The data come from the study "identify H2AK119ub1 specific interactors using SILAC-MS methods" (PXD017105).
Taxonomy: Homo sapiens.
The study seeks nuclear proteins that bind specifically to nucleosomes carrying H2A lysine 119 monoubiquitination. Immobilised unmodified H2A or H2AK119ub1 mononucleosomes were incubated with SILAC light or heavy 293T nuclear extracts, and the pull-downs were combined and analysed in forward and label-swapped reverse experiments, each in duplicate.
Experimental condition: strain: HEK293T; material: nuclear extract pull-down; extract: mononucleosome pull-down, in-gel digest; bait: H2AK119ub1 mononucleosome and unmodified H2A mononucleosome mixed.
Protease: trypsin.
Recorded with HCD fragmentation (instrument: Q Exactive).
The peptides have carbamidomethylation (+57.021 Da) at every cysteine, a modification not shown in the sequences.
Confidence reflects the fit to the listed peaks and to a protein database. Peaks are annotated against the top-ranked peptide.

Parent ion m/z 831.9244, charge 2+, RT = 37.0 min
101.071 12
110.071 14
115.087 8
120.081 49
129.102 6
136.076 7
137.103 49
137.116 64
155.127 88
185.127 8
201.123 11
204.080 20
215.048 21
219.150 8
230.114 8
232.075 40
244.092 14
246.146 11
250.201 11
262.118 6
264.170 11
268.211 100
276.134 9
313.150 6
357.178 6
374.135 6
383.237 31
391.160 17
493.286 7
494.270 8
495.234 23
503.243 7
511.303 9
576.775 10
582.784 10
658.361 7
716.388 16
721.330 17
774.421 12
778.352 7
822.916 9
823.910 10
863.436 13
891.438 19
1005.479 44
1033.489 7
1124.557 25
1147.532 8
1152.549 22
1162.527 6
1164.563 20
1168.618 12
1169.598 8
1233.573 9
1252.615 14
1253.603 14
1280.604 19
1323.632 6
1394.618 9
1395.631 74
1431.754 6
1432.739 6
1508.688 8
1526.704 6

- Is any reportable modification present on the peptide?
  Yes. Modification(s): a heavy SILAC label on R4 and a heavy SILAC label on K14.

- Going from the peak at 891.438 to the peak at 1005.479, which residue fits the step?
  The step is 114.041; asparagine (N) has residue mass 114.043 and matches it.

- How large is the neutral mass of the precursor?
  1661.834 Da, which is the difference m/z − 1.00728 multiplied by 2.

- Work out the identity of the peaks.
  155.127 (y1 +K[Label:13C(6)15N(2)]) | 268.211 (y2 +L) | 383.237 (y3 +D) | 658.361 (y5 +FQ) | 716.388 (y12++) | 232.075 (b2 +AC) | 495.234 (b4 +PR[Label:13C(6)15N(4)]) | 721.330 (b6 +PE) | 778.352 (b7 +G) | 891.438 (b8 +L) | 1005.479 (b9 +N) | 503.243 (b9++) | 1152.549 (b10 +F) | 576.775 (b10++) | 1280.604 (b11 +Q) | 1395.631 (b12 +D) | 137.116 (y1-H2O) | 250.201 (y2-H2O) | 493.286 (y4-H2O) | 494.270 (y4-NH3) | 204.080 (a2) | 863.436 (a8) | 1124.557 (a10) | 1252.615 (a11) | 822.916 (p-H2O++) | 244.092 (int(QD)) | 262.118 (int(NF)) | 264.170 (int(PR[Label:13C(6)15N(4)])) | 276.134 (int(FQ)) | 357.178 (int(QDL)) | 391.160 (int(FQD)) | 101.071 (immonium Q) | 120.081 (immonium F)

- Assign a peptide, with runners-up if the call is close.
  ACPR[Label:13C(6)15N(4)]PEGLNFQDLK[Label:13C(6)15N(2)]
Match confidence: 0.99
Not ruled out: none